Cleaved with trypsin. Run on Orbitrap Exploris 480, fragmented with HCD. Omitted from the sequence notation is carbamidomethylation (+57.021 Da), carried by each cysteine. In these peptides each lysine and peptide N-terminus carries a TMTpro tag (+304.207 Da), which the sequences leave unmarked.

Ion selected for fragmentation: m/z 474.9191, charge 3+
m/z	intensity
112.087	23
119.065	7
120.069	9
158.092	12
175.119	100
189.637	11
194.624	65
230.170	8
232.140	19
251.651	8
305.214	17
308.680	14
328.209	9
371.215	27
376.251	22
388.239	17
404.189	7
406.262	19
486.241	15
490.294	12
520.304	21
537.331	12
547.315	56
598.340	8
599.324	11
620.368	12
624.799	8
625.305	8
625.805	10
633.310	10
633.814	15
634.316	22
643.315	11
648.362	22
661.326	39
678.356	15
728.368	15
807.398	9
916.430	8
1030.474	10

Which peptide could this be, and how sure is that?
ANGMELDGRR 0.99

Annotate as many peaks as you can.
{"immonium R-NH3": 112.087, "y1-NH3": 158.092, "y1": 175.119, "y3^2": 194.624, "intact tag": 305.214, "y5^2": 308.680, "y3-NH3": 371.215, "b1": 376.251, "y3": 388.239, "y4-NH3": 486.241, "b2": 490.294, "b3": 547.315, "y5-H2O": 598.340, "y5-NH3": 599.324, "b4-NH3": 661.326, "b4": 678.356, "y6-NH3": 728.368, "b5": 807.398, "y8-NH3": 916.430, "y9-NH3": 1030.474}

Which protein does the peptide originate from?
Transformer-2 protein homolog alpha (TRA2A, Q13595), residues 180 to 189 (other genes whose proteins hold it: 1).